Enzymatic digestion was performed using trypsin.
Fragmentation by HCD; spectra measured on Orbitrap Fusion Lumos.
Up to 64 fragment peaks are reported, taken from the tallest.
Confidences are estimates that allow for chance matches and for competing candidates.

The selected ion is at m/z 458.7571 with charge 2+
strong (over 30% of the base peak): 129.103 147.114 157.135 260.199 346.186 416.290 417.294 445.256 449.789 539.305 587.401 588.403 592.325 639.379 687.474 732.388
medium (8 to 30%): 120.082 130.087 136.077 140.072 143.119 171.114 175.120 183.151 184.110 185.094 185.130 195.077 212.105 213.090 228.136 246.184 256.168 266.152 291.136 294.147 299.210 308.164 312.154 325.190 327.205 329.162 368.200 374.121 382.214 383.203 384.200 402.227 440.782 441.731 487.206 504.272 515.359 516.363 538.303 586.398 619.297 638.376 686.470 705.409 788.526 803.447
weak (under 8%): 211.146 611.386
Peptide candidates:
1. NPIFVGGGR (near certain)
Mods: none
Precursor error: +7.6 ppm
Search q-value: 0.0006
Neutral mass: 915.500 Da
Residues the ladder does not order: N1-P2
Peak assignments: imm F at 120.082; y1 at 175.120; a2 at 184.110; b2-NH3 at 195.077; b2 at 212.105; b3-NH3 at 308.164; b3 at 325.190; y4-NH3 at 329.162; y4 at 346.186; y5 at 445.256; y6 at 592.325; y7 at 705.409